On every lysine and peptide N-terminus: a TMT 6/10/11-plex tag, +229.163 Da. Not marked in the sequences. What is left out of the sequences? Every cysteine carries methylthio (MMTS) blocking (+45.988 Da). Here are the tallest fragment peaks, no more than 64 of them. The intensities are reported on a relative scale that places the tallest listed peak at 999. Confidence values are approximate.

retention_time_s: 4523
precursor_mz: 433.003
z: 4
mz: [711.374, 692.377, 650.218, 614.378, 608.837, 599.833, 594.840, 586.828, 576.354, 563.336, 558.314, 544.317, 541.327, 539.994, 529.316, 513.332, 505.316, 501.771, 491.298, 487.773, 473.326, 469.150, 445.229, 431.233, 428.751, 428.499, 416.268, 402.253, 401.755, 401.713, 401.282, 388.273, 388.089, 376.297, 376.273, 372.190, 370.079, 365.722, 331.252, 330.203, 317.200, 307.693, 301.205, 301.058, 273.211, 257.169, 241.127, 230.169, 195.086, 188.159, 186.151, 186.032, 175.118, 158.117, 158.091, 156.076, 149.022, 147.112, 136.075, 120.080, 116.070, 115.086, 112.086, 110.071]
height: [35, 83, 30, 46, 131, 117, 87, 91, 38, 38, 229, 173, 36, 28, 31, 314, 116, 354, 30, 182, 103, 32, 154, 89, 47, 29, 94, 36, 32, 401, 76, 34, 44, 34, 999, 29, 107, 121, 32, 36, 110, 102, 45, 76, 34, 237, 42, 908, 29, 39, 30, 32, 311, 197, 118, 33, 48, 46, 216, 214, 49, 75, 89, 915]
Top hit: ATREDSLLTHK
Estimated probability: 99%
Formula: C69[13C]8H131N19[15N]2O23
Matched intensity: 60%
Measured neutral mass: 1727.983 Da
Residues whose order the peaks leave open: R3-D5
Peaks accounted for: Imm-H 110.071; Imm-R-NH3 112.086; tag ion 230.169; y_2++ 257.169; a_1 273.211; b_1 301.205; y_3++ 307.693; y_1 376.273; b_5++ 401.713; b_2 402.253; parent-H2O++++ 428.499; parent-NH3++++ 428.751; b_6++ 445.229; b_7++ 501.771; y_2 513.332; b_3-NH3 541.327; b_8++ 558.314; b_9-H2O++ 599.833; b_9++ 608.837; y_3 614.378

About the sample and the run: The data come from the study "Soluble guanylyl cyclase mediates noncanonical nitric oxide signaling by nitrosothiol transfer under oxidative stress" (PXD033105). Organisms in this study: Mus musculus and Rattus norvegicus. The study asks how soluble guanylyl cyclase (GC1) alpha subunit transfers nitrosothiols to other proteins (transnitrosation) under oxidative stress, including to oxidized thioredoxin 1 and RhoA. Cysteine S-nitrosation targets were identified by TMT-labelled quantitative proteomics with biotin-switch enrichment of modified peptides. The enzyme used for digestion was trypsin. The instrument was Q Exactive HF.